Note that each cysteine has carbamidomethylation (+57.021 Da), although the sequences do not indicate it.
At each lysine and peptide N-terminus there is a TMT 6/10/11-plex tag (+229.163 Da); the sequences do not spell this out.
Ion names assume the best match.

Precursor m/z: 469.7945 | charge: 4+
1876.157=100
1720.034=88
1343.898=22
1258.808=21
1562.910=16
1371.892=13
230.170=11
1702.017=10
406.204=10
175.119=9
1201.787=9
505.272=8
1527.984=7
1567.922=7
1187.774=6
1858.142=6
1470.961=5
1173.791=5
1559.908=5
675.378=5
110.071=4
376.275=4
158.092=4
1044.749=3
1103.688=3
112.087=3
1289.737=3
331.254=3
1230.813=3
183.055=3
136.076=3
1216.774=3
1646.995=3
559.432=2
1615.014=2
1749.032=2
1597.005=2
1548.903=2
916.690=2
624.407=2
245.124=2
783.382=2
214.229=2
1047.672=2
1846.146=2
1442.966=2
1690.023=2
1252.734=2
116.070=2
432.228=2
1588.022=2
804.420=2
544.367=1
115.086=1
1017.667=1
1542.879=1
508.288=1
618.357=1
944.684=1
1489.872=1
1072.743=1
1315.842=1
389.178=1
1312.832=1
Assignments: immonium R-NH3 112.087; y1-NH3 158.092; y1 175.119; cleaved tag 230.170; y2-NH3 245.124; y4-NH3 389.178; y4 406.204; y5 505.272; a1 559.432; y6 618.357; y7 675.378; y8 804.420; a2 916.690; b2 944.684; a3 1044.749; b3 1072.743; a4 1173.791; b4 1201.787; a5 1230.813; b5 1258.808; y10 1289.737; a6 1343.898; b6 1371.892; a7 1442.966; b7 1470.961; b8 1527.984; b9-H2O 1597.005; b9 1615.014; precursor 1876.157
Best hit: KKQEGIVGSSR - near certain
Mods: only the fixed ones; Formula: C73[13C]12H149N20[15N]3O23; Calculated mass: 1875.1510 Da; Explained intensity: 57%; Bonds covered: 10 of 10; Protein: H(+)/Cl(-) exchange transporter 3 (CLCN3, P51790); Species: Homo sapiens; Precursor neutral mass: 1875.149 Da; Stretches of unproven order: none

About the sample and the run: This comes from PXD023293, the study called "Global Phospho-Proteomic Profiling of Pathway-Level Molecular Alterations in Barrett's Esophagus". Organism of origin: Homo sapiens. Recorded for this sample: material: esophageal biopsy; multiplexed: Barrett's esophagus, paired adjacent normal and non-Barrett's control biopsies. Enzyme used for proteolysis: trypsin. Note that the instrument was Q Exactive HF-X. Fragments with a clear isotope pattern were recalculated as singly charged ions.